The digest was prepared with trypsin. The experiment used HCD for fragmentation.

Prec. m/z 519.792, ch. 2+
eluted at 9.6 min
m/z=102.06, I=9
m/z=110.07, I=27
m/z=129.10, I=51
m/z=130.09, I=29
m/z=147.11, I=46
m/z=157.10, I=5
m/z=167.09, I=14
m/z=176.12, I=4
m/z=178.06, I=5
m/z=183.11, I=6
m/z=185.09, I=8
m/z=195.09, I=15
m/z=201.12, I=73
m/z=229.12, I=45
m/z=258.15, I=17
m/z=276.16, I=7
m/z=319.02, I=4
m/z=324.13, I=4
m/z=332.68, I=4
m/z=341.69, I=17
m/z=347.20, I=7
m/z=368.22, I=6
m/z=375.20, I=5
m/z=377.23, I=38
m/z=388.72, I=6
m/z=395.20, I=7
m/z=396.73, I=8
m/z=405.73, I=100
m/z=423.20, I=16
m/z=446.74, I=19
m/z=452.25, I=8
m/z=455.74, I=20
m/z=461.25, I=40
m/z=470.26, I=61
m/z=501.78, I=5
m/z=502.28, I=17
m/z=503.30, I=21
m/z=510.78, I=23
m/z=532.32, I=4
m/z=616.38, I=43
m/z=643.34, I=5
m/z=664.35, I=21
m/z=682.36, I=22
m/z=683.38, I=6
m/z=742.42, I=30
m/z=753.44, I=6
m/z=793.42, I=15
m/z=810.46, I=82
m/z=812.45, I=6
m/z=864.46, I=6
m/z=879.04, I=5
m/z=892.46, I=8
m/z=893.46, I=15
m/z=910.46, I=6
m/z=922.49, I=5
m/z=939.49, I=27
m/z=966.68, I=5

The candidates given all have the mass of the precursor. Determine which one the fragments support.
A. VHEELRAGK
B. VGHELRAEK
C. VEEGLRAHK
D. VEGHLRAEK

D - VEGHLRAEK. b and y ion matches: 5 for A, 11 for B, 8 for C and 15 for D.

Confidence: secure
Assigned peaks:
Imm-E: 102.06
Imm-H: 110.07
y1-H2O: 129.10
y1-NH3: 130.09
y1: 147.11
internal-GH-CO: 167.09
internal-GH: 195.09
a2: 201.12
b2: 229.12
a3: 258.15
y2: 276.16
internal-EGH: 324.13
y3: 347.20
y6-H2O²⁺: 368.22
y6²⁺: 377.23
a4: 395.20
y7-H2O²⁺: 396.73
y7²⁺: 405.73
b4: 423.20
b8²⁺: 446.74
y8-H2O²⁺: 461.25
y8²⁺: 470.26
y4: 503.30
prec-H2O²⁺: 510.78
y5: 616.38
y6: 753.44
y7-NH3: 793.42
y7: 810.46
b8: 892.46
y8-NH3: 922.49
y8: 939.49